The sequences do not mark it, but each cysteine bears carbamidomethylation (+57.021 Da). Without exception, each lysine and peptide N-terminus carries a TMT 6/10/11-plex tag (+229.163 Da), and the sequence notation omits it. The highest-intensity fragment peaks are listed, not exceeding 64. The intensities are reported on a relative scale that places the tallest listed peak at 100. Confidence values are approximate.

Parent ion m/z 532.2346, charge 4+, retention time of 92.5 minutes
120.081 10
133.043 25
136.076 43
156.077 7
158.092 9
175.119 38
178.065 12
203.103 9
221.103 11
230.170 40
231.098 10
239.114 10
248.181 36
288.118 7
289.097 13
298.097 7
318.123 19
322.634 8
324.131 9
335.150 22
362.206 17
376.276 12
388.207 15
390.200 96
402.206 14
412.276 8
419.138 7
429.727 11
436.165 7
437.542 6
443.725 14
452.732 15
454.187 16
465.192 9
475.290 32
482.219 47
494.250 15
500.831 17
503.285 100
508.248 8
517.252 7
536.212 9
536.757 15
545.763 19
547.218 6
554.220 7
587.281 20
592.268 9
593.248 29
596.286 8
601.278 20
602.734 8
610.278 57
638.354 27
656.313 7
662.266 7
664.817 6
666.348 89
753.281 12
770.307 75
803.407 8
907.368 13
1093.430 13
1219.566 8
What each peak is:
- 120.08: immonium F
- 133.04: immonium C(cam)
- 136.08: immonium Y
- 158.09: y1-NH3
- 175.12: y1
- 203.10: internal-TE-CO
- 221.10: internal-HT-H2O
- 230.17: intact tag
- 231.10: internal-TE
- 239.11: internal-HT
- 288.12: internal-TEG
- 289.10: internal-CQ
- 298.10: internal-HC
- 318.12: y2-NH3
- 324.13: internal-GEH
- 335.15: y2
- 362.21: a1
- 390.20: b1
- 402.21: b4^2+
- 436.17: internal-CQF
- 443.73: b5-H2O^2+
- 452.73: b5^2+
- 454.19: y6^2+
- 465.19: y3-NH3
- 475.29: a2
- 482.22: y3
- 503.29: b2
- 508.25: b6-H2O^2+
- 517.25: b6^2+
- 536.76: b7-H2O^2+
- 545.76: b7^2+
- 547.22: y8^2+
- 592.27: y4-H2O
- 593.25: y4-NH3
- 601.28: b8-H2O^2+
- 602.73: y9-H2O^2+
- 610.28: y4
- 638.35: a3
- 662.27: y10^2+
- 666.35: b3
- 753.28: y5-NH3
- 770.31: y5
- 803.41: b4
- 907.37: y6
- 1093.43: y8
- 1219.57: b8
First choice: CLYHTEGEHCQFCR (very high)
Modified residues: only the fixed ones | Chemical formula: C86[13C]4H133N26[15N]O27S3 | Calculated monoisotopic mass: 2124.9131 Da | Protein: Laminin subunit beta-1 (LAMB1, P07942) | Species: Homo sapiens | Precursor neutral mass: 2124.909 Da | Order not shown by the fragments: none

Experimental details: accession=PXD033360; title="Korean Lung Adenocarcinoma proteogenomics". The biological material was derived from Homo sapiens. Experimental condition: material: lung tissue; clinical group: never-smoker lung adenocarcinoma without EGFR or ALK alteration; extract: tryptic peptides, high-pH reversed-phase fraction, global proteome; fraction: 7. The digesting enzyme was trypsin. Instrument and fragmentation method: Q Exactive, HCD.